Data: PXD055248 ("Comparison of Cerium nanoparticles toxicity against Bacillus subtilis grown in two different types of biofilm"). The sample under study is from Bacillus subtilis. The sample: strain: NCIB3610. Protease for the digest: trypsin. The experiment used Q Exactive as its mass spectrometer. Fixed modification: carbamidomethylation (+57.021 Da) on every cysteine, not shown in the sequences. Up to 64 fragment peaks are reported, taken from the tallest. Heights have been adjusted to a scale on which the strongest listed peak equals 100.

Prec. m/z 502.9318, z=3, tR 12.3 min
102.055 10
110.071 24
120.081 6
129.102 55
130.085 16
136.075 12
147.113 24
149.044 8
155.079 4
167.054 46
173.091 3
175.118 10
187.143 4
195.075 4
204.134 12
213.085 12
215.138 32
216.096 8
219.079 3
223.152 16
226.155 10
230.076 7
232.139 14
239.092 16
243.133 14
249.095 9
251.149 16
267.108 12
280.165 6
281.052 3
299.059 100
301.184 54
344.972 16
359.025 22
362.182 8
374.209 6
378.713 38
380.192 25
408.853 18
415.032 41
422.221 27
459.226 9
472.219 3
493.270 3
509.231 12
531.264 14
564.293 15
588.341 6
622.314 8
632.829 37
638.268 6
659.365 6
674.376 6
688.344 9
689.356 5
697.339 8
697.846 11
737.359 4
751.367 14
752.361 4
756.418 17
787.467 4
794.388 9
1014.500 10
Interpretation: IEHIEEPKTEPGK
Conf.: very high, 99%
PTMs: none
Elemental formula: C66H107N17O23
Monoisotopic mass: 1505.7726 Da
Mass error: +0.7 ppm
Matched intensity: 51%
Backbone bonds with an ion: 11 of 12
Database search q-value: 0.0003
Protein match: (R,R)-butanediol dehydrogenase (bdhA, O34788)
Residues the ladder does not order: T9-E10
Interpreted peaks: 147.113 [y1] | 204.134 [y2] | 301.184 [y3] | 531.264 [y5] | 659.365 [y6] | 756.418 [y7] | 378.713 [y7^2+] | 1014.500 [y9] | 564.293 [y10^2+] | 632.829 [y11^2+] | 422.221 [y11^3+] | 697.339 [y12^2+] | 243.133 [b2] | 380.192 [b3] | 493.270 [b4] | 622.314 [b5] | 751.367 [b6] | 129.102 [y1-H2O] | 130.085 [y1-NH3] | 688.344 [y12-H2O^2+] | 362.182 [b3-H2O] | 215.138 [a2] | 509.231 [int(EHIE)] | 102.055 [imm. E] | 110.071 [imm. H] | 697.846 [y12^2+ iso1]